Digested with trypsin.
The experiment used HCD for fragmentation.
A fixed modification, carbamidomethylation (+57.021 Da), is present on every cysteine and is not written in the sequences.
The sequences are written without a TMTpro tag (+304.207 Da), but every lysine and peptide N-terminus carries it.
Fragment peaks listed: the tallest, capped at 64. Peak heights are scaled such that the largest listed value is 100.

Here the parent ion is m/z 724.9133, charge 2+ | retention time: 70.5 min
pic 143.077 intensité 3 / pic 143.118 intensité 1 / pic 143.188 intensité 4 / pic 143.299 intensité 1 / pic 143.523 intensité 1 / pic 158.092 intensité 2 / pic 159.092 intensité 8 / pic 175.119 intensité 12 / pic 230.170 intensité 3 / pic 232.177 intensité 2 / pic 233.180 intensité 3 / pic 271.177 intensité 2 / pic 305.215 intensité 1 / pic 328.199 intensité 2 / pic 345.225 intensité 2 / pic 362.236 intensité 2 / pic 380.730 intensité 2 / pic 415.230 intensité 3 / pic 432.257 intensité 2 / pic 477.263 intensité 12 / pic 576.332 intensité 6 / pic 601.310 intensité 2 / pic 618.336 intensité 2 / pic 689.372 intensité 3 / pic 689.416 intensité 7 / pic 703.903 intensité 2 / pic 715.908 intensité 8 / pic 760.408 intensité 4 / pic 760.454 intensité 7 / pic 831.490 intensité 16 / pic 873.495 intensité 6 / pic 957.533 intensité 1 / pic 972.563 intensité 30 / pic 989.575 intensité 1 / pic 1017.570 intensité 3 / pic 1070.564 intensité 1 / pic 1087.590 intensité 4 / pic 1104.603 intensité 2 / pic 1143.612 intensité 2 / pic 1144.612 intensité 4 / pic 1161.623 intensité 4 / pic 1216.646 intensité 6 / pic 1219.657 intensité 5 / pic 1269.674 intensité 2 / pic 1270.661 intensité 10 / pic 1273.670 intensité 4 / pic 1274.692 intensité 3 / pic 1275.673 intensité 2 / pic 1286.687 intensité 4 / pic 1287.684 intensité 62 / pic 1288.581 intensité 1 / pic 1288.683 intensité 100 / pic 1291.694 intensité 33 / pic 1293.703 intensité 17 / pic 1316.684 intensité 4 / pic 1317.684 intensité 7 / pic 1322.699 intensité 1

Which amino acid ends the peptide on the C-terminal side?
Arginine [R].

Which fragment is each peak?
| m/z | ion |
|---|---|
| 972.563 | y9 |
| 831.490 | b6 |
| 175.119 | y1 |
| 477.263 | b2 |
| 159.092 | immonium W |
| 715.908 | prec-H2O++ |
| 760.454 | b5 |
| 689.416 | b4 |
| 576.332 | b3 |
| 873.495 | y8 |
| 1087.590 | y10 |
| 760.408 | y7 |
| 1161.623 | b9 |
| 689.372 | y6 |
| 1017.570 | b7 |
| 415.230 | y4-NH3 |
| 328.199 | y3-NH3 |
| 618.336 | y5 |
| 1104.603 | b8 |
| 432.257 | y4 |
| 158.092 | y1-NH3 |
| 362.236 | b1 |
| 601.310 | y5-NH3 |
| 1143.612 | b9-H2O |
| 271.177 | y2-NH3 |
| 345.225 | y3 |
| 989.575 | a7 |
| 1070.564 | y10-NH3 |
| 305.215 | cleaved tag |

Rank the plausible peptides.
* GDVLAAWSGIR | secure, 99%

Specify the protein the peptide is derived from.
Glycerol-3-phosphate dehydrogenase, mitochondrial (Gpd2, Q64521), residues 392 to 402.

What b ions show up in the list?
b1, b2, b3, b4, b5, b6, b7, b8 and b9.

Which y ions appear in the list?
y1, y3, y4, y5, y6, y7, y8, y9 and y10.